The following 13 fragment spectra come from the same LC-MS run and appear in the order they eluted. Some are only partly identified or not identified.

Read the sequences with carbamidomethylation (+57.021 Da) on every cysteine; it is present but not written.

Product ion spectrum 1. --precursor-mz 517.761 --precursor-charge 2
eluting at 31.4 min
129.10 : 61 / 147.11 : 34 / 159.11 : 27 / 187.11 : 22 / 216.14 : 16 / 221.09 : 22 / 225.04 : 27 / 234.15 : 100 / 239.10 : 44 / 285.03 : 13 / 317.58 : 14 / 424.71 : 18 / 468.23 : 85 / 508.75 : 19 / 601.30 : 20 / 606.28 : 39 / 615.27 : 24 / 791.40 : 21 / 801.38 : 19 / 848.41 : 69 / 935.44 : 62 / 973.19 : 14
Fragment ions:
  129.10 y1-H2O
  147.11 y1
  159.11 a2
  187.11 b2
  216.14 a3
  234.15 y2
  424.71 y9 2+
  468.23 y10 2+
  508.75 precursor-H2O 2+
  601.30 b7
  606.28 y6
  791.40 y8
  801.38 b9
  848.41 y9
  935.44 y10
Sequences that fit:
1. VSGGKGDAESK	secure
Modifications: none
Monoisotopic mass: 1033.5040 Da
Matched intensity: 80%
Cleavages seen: 7 of 10
Cleavage: one end was not made by the enzyme

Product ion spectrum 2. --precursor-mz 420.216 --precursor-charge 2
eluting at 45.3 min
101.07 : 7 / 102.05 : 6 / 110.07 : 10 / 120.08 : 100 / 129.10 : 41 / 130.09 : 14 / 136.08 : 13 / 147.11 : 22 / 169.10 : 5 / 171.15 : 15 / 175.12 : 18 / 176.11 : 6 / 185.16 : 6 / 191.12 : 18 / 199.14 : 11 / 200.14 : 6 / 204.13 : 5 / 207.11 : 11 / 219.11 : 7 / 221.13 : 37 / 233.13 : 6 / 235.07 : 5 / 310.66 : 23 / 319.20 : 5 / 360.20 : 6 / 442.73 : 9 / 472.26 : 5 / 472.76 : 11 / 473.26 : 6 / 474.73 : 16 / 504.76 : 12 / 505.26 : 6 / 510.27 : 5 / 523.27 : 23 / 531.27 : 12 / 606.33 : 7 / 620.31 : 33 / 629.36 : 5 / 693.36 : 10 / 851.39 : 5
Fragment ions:
  120.08 imm. F
  136.08 imm. Y
  169.10 AP internal
  175.12 y1
  191.12 a2
  219.11 b2
  310.66 y5 2+
  360.20 y3
  523.27 y4
  620.31 y5
Sequences that fit:
1. FAPYNAR selected as M+1	probable
Modifications: none
Monoisotopic mass: 837.4133 Da
Matched intensity: 43%
Cleavages seen: 4 of 6

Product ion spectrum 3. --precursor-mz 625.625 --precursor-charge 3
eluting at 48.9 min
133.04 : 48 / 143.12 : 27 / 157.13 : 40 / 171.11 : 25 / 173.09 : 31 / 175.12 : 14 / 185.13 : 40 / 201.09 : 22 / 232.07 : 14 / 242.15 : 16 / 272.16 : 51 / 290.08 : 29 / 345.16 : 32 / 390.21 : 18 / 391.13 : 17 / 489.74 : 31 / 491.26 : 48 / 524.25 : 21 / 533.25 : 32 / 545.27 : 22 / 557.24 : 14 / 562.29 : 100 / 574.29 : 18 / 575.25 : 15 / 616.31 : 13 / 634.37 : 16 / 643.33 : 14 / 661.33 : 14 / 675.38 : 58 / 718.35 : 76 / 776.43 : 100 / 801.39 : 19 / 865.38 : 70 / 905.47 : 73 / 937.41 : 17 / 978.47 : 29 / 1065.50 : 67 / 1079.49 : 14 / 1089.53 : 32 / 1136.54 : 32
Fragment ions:
  173.09 a2
  201.09 b2
  545.27 y9 2+
  634.37 y5
  643.33 y11 2+
  1089.53 y9
Sequences that fit:
1. AESDADPVPDQDPAYRK selected as M+1	favoured

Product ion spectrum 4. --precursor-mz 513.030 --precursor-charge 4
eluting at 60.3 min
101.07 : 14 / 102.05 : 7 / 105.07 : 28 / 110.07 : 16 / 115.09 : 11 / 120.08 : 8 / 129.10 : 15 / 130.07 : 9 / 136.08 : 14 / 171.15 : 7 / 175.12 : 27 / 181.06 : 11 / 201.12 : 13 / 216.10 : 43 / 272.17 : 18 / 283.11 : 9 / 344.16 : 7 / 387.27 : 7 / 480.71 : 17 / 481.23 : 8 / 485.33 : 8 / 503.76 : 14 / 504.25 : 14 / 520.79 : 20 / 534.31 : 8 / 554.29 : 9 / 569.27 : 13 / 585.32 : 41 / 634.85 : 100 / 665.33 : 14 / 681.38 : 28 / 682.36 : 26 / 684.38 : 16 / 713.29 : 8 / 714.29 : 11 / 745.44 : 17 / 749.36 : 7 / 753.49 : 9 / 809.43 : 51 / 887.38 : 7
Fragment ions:
  101.07 a2
  102.05 imm. E
  110.07 imm. H
  136.08 imm. Y
  175.12 y1
  216.10 TN internal
  344.16 QTN internal
  520.79 y8 2+
  554.29 PQTNL internal
  569.27 b6
  585.32 y9 2+
  634.85 y10 2+
  665.33 b7-NH3
  684.38 y11 2+
Sequences that fit:
1. AGPQTNLVVEAQYHRPIR	probable
Modifications: none
Monoisotopic mass: 2048.0916 Da
Matched intensity: 48%
Cleavages seen: 6 of 17
Cleavage: one end was not made by the enzyme

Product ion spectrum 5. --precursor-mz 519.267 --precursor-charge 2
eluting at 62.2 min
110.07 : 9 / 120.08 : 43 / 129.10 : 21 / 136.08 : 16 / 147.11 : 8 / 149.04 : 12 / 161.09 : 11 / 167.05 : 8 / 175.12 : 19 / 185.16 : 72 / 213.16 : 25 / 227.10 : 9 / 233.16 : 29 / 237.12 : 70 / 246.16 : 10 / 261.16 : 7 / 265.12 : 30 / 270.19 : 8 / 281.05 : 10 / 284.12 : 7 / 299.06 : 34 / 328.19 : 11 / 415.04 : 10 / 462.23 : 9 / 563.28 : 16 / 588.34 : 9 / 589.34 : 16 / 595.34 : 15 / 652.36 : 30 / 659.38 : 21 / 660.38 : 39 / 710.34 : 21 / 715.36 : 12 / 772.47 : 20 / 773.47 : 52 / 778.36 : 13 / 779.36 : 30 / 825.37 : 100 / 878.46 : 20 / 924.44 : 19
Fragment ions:
  120.08 imm. F
  175.12 y1
  185.16 a2
  213.16 b2
  246.16 y2
  328.19 b3
  462.23 y4
  563.28 y5
  710.34 y6
  825.37 y7
  924.44 y8
Sequences that fit:
1. IVDFTSEAR	secure
Modifications: none
Monoisotopic mass: 1036.5189 Da
Matched intensity: 37%
Cleavages seen: 7 of 8

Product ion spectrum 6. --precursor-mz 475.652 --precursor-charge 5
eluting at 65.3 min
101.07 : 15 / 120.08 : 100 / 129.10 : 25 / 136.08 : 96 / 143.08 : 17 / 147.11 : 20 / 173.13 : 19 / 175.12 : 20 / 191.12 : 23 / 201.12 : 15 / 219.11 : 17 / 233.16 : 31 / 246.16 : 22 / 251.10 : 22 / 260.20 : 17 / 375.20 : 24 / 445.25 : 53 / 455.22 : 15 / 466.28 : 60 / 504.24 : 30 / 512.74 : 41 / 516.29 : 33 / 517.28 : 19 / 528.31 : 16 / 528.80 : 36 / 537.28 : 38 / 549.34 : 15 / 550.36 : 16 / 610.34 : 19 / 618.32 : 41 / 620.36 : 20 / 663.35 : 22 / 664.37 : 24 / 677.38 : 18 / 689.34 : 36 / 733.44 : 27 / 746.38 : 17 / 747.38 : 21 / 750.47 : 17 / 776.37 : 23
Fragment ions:
  101.07 a1
  136.08 imm. Y
  175.12 y1
  246.16 y2
  375.20 y3
  455.22 y7 2+
  504.24 y4
  512.74 y8 2+
  528.31 b9-H2O 2+
  528.80 b9-NH3 2+
  610.34 b10-NH3 2+
  746.38 y6
  747.38 y6 M+1
Sequences that fit:
1. QLTIHRPLNYIDYNKEEAR selected as M+1	probable
Modifications: none
Monoisotopic mass: 2372.2237 Da
Matched intensity: 33%
Cleavages seen: 7 of 18

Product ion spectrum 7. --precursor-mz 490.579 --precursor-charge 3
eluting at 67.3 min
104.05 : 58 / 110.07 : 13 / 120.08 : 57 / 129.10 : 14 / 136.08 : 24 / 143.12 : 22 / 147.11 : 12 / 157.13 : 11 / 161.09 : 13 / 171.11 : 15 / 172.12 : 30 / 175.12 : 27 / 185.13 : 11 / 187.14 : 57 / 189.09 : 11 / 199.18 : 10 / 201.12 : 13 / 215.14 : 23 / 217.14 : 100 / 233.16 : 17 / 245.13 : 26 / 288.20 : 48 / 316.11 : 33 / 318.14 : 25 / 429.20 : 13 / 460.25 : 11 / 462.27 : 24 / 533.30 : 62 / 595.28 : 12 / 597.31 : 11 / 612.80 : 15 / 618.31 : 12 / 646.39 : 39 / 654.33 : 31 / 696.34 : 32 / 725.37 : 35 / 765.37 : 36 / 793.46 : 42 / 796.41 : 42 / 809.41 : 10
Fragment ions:
  104.05 imm. M
  110.07 imm. H
  175.12 y1
  217.14 a2
  245.13 b2
  288.20 y2
  316.11 AED internal
  429.20 LAED internal
  460.25 y4
  597.31 y5
  612.80 y12 2+
  654.33 y6
  725.37 y7
  796.41 y8
Sequences that fit:
1. MLAEDIAAGHGDLR selected as M+1	secure
Modifications: none
Monoisotopic mass: 1467.7140 Da
Matched intensity: 42%
Cleavages seen: 8 of 13

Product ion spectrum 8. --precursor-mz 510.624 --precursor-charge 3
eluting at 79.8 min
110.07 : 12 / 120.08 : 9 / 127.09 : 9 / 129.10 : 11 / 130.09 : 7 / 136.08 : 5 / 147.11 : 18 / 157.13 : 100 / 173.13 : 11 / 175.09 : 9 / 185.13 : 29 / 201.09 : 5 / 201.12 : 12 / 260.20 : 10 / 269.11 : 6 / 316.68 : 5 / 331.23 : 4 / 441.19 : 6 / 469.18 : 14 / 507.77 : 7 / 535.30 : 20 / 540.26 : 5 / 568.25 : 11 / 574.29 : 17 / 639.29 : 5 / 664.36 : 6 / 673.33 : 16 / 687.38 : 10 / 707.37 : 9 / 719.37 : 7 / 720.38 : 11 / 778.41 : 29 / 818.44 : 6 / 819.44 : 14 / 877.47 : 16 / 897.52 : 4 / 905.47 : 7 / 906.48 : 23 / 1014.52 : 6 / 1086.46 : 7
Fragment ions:
  110.07 imm. H
  316.68 b7 2+
  535.30 b6
  574.29 y6
  687.38 y7
  897.52 y9
Sequences that fit:
1. GHGLAVPPLLGSSPAR selected as M+1	favoured

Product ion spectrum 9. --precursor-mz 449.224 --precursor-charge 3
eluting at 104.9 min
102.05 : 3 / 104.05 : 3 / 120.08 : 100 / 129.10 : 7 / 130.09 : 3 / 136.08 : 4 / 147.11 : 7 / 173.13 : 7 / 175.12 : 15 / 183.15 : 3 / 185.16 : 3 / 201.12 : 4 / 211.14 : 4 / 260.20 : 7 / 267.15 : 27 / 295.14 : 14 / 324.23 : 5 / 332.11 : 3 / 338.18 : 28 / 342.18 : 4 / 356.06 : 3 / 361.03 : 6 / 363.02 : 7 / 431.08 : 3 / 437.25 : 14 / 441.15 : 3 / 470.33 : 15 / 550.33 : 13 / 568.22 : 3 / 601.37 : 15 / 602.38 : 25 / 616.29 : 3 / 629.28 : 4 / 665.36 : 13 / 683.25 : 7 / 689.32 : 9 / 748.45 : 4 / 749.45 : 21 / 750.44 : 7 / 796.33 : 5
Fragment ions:
  102.05 imm. E
  136.08 imm. Y
  173.13 a2
  175.12 y1
  201.12 b2
  332.11 SDE internal
  338.18 y2
  437.25 y3
  550.33 y4
  689.32 y5
  796.33 b7
Sequences that fit:
1. ISDEIVDLVYR and an aluminium ion in place of three protons (+23.958 Da), position not fixed by the fragments	probable

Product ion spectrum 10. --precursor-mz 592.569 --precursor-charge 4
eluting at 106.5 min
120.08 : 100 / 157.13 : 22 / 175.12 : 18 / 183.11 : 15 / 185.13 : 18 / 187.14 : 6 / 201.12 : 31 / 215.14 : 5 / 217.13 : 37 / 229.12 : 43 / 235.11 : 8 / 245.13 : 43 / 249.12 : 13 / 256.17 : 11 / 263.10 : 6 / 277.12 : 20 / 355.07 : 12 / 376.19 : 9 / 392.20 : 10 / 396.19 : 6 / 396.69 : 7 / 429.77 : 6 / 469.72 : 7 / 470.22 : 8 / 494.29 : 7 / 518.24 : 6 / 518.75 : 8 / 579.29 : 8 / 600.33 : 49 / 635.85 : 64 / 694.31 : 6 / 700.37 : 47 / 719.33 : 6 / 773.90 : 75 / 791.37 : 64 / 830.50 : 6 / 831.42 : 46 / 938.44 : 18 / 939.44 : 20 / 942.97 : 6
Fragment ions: no ion series assigned
Sequences that fit: no peptide assigned

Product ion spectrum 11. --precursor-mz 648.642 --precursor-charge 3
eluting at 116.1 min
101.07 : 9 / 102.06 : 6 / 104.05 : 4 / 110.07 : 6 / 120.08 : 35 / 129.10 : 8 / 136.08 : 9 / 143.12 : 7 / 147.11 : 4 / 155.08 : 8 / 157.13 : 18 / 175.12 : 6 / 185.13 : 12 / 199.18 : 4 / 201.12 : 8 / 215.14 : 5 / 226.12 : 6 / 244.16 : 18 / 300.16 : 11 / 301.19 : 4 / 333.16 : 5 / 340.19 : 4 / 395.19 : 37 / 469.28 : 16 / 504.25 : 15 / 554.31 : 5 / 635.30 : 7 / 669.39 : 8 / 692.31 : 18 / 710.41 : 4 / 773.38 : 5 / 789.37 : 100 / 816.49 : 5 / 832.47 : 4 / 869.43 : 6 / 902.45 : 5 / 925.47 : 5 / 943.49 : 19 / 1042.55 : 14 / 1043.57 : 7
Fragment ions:
  101.07 imm. Q
  102.06 imm. E
  120.08 imm. F
  129.10 y1-H2O
  147.11 y1
  157.13 a2
  185.13 b2
  201.12 SL internal
  226.12 PQ internal
  244.16 y2
  300.16 b3
  469.28 y4
  635.30 y11 2+
  669.39 y6
Sequences that fit:
1. LADLFDNGEFESLPQPK and an aluminium ion in place of three protons (+23.958 Da), position not fixed by the fragments	probable

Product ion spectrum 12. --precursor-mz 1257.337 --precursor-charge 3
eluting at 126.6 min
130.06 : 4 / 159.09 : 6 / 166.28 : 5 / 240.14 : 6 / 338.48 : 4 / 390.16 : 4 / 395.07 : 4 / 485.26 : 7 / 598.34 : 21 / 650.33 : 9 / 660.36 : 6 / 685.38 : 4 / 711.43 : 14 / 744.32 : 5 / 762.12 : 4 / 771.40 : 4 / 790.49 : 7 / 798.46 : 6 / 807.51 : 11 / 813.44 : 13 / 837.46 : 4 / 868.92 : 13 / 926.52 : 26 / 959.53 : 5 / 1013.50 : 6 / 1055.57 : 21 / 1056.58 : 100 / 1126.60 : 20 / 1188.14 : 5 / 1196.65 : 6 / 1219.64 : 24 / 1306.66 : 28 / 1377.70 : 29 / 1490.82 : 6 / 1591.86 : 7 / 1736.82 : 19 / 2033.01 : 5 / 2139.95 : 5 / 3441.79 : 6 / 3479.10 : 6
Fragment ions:
  240.14 b2-NH3
  390.16 PEY internal
  650.33 y6
  790.49 b7-NH3
  807.51 b7
  959.53 y9
  1056.58 y10
  1188.14 b23-NH3 2+
  1196.65 b10
  1219.64 y11
  1306.66 y12
  1377.70 y13
  1490.82 y14
  1591.86 y15
Sequences that fit:
1. QKPILQVPEYPDAAALAATEATLASYPPLVFAGEAR selected as M+1	probable
Modifications: none
Monoisotopic mass: 3767.9774 Da
Matched intensity: 51%
Cleavages seen: 10 of 35

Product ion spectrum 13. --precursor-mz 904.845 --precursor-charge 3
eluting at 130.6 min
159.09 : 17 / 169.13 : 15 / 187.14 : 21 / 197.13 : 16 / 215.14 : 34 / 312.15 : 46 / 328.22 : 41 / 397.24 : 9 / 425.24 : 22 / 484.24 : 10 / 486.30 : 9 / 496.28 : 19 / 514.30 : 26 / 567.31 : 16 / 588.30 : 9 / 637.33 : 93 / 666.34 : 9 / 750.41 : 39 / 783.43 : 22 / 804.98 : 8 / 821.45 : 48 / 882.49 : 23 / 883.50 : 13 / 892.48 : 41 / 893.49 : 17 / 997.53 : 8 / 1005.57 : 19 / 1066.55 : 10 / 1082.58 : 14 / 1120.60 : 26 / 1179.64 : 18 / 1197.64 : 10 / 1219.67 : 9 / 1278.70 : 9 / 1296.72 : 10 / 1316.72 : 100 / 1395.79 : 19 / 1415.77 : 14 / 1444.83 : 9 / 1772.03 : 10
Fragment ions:
  159.09 imm. W
  187.14 a2
  197.13 b2-H2O
  215.14 b2
  312.15 PVD internal
  328.22 b3
  425.24 PVDL internal
  484.24 PVEGT internal
  486.30 a4
  496.28 PVDLA internal
  514.30 b4
  567.31 PVDLAA internal
  637.33 y5
  750.41 y6
  821.45 y7
  892.48 y8
  997.53 b9
  1005.57 y9
  1066.55 b10-H2O
  1120.60 y10
  1179.64 b11-H2O
  1197.64 b11
  1219.67 y11
  1278.70 b12-H2O
  1296.72 b12
  1316.72 y12
  1395.79 b13
  1415.77 y13
Sequences that fit:
1. TILWPVEGTSLVVPVDLAALPTYTR selected as M+1	secure
Modifications: none
Monoisotopic mass: 2710.4946 Da
Matched intensity: 82%
Cleavages seen: 14 of 24

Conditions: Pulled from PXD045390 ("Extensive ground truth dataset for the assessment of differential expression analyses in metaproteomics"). Proteins were proteolysed with trypsin. The instrument in this experiment was Orbitrap Exploris 480; ions were fragmented by HCD.